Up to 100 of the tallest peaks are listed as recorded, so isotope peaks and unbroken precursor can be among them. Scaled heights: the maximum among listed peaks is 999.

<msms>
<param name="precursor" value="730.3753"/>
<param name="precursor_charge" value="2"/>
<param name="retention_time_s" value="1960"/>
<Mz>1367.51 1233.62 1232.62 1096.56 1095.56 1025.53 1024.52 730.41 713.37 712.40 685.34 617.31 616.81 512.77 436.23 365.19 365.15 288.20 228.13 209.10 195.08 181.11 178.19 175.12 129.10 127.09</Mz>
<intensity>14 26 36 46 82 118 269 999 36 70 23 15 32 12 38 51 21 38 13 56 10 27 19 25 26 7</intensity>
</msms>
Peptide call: VQHAPLEMGPQPR
Confidence: fairly confident, 90%
Modifications: none; Formula: C63H102N20O18S; Monoisotopic mass: 1458.7402 Da; Precursor mass error: -2.8 ppm; Intensity explained: 40%; Bond coverage: 5 of 12; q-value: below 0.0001; Taxon: Homo sapiens; Observed mass: 1458.736 Da; Stretches of unproven order: V1-Q2, P5-E7, M8-P12
Peak assignments:
175.12: y1+
181.11: int HA-CO
209.10: int HA
228.13: b2+
365.19: b3+
436.23: b4+
616.81: y11++
685.34: y6+
1024.52: y9+
1025.53: y9+ isotope
1095.56: y10+
1096.56: y10+ isotope
1232.62: y11+
1233.62: y11+ isotope

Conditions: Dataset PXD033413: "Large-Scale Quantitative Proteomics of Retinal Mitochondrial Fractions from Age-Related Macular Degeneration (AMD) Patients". Material from Homo sapiens was analysed. Conditions of this sample: material: retinal pigment epithelium, organelle-enriched fraction; clinical group: no AMD (Minnesota Grading System stage 1). Digestion was done with trypsin. Mass spectrometer: Orbitrap Fusion Lumos.